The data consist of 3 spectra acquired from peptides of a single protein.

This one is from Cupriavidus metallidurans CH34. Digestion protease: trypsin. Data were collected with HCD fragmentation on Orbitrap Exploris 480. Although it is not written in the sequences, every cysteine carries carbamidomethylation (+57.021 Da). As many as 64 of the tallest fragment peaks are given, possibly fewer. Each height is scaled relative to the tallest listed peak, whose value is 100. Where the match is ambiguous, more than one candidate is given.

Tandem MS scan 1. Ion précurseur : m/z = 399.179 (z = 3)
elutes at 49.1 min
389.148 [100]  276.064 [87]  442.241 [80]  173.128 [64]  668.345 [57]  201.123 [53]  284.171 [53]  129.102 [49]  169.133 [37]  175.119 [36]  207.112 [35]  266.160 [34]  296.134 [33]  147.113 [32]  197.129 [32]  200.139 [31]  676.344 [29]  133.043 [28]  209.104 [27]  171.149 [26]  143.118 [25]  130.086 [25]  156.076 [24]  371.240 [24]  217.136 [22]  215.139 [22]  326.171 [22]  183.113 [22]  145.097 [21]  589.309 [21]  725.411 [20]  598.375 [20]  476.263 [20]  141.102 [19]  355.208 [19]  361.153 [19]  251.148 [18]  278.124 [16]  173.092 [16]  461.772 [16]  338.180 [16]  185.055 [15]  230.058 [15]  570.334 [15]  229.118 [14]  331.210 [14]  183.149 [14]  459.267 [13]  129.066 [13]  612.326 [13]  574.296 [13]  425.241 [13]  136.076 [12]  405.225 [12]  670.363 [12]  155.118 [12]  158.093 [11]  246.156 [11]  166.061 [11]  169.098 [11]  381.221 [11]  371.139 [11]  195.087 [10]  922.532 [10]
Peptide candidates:
1. CDLMSFSAHK | firm, 99%
What each peak is: 129.102: y1-18, 130.086: y1-17, 133.043: a1, 147.113: y1, 266.160: y2-18, 276.064: b2, 278.124: int(SAH-18), 284.171: y2, 296.134: int(SAH), 338.180: y3-17, 355.208: y3, 361.153: a3, 371.139: b3-18, 389.148: b3, 442.241: y4, 589.309: y5, 676.344: y6
Probably co-isolated: HGPLAFDQVGR [z=3] - 175.119: y1, 195.087: b2, 331.210: y3, 405.225: b4, 459.267: y4, 476.263: b5, 574.296: y5

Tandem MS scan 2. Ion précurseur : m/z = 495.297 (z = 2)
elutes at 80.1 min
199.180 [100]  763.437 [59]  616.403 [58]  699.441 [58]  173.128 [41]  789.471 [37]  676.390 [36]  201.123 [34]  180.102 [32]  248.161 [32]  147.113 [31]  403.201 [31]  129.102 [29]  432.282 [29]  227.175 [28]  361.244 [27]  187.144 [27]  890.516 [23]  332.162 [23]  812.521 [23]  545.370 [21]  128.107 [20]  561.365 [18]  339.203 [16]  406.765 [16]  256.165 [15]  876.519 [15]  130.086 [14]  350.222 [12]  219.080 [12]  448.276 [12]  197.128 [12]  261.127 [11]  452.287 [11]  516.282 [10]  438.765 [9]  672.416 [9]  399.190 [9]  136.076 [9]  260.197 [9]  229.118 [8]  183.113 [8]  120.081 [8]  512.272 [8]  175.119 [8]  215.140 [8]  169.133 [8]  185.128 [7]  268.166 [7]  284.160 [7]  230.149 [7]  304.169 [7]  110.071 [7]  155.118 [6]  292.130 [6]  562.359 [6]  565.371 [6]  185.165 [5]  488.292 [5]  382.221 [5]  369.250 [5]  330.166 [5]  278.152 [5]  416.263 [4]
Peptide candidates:
1. VTIDLSTLK | firm, 99%
What each peak is: 129.102: y1-18, 130.086: y1-17, 147.113: y1, 173.128: a2, 183.113: b2-18, 201.123: b2, 260.197: y2, 330.166: int(TID), 361.244: y3, 448.276: y4, 561.365: y5, 676.390: y6, 789.471: y7, 890.516: y8
Probably co-isolated: ILM[Oxidation]ALALTK [z=2] - 227.175: b2, 248.161: y2, 432.282: y4, 616.403: y6, 763.437: y7, 876.519: y8

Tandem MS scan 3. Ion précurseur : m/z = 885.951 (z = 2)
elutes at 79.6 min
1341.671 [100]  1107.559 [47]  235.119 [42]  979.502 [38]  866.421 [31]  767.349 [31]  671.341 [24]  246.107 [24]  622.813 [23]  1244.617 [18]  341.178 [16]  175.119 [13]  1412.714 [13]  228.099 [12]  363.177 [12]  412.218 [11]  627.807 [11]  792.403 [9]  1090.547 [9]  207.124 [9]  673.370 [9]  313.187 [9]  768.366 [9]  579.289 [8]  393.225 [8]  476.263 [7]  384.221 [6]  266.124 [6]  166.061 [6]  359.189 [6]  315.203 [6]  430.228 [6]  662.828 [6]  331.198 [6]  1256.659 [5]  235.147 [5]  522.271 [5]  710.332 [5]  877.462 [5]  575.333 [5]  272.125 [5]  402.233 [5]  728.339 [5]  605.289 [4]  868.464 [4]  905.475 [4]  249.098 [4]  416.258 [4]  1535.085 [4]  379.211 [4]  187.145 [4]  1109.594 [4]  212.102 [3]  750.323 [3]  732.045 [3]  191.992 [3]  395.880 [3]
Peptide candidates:
1. SGTLAPHQIVGMGEAFR | firm, 99%
What each peak is: 175.119: y1, 207.124: int(PH-28), 228.099: b3-18, 235.119: int(PH), 246.107: b3, 266.124: int(HQ), 331.198: a4, 341.178: b4-18, 359.189: b4, 363.177: int(PHQ), 379.211: int(HQI), 393.225: y3, 402.233: a5, 412.218: b5-18, 430.228: b5, 476.263: int(PHQI), 522.271: y4, 575.333: int(PHQIV), 579.289: y5, 622.813: y11(2+), 662.828: y12-17(2+), 671.341: y12(2+), 710.332: y6, 750.323: y7-17, 767.349: y7, 792.403: b8, 866.421: y8, 905.475: b9, 979.502: y9, 1090.547: y10-17, 1107.559: y10, 1244.617: y11, 1341.671: y12, 1412.714: y13

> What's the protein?
Cysteine desulfurase IscS (iscS, Q1LPL5).

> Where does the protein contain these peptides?
VTIDLSTLK (190-198), CDLMSFSAHK (199-208), SGTLAPHQIVGMGEAFR (243-259).

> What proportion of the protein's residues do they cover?
9% coverage, from 36 of 406 residues.